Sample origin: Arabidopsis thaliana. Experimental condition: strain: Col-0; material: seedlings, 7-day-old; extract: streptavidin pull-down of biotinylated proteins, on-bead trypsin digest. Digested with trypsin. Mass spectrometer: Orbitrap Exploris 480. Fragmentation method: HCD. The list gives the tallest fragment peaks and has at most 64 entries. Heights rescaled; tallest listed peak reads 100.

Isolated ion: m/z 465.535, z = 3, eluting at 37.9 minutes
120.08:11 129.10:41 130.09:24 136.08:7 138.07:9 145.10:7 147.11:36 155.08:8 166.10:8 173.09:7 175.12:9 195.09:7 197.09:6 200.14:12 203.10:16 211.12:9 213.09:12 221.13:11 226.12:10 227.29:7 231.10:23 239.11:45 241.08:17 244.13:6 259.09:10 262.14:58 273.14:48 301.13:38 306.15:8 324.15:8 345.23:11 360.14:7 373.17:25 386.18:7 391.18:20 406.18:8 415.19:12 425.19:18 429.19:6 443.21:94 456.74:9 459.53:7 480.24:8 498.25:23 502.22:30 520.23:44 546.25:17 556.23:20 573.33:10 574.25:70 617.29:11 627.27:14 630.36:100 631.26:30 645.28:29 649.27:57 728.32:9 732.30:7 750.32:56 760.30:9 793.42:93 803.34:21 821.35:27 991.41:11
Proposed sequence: HTFGMATEEEDK
Confidence: very high
Alternative assignments: -
Modified residues: none
Formula: C58H87N15O23S
Calculated mass: 1393.5820 Da
Precursor neutral mass: 1393.583 Da
Order not shown by the fragments: H1-T2
Ions assigned: b4 at 443.21; b5 at 574.25; y2 at 262.14; y5 at 649.27; y6 at 750.32; b2 at 239.11; y4 at 520.23; y1-H2O at 129.10; y1 at 147.11; y4-H2O at 502.22; y5-H2O at 631.26; b6 at 645.28; y7 at 821.35; y3-H2O at 373.17; y1-NH3 at 130.09; int(TE) at 231.10; y7-H2O at 803.34; b5-H2O at 556.23; y3 at 391.18; b4-H2O at 425.19; a5 at 546.25; int(EE-H2O) at 241.08; int(TE-CO) at 203.10; b6-H2O at 627.27; int(TE-H2O) at 213.09; a6 at 617.29; y9-H2O at 991.41; immonium F at 120.08; int(EE) at 259.09; a2 at 211.12; b7-H2O at 728.32; int(TFG) at 306.15; int(AT-H2O) at 155.08; int(TEE) at 360.14; b3 at 386.18; prec-H2O^3 at 459.53; int(AT) at 173.09; y6-H2O at 732.30; int(AT-CO) at 145.10; y2-H2O at 244.13; b8-H2O^2 at 429.19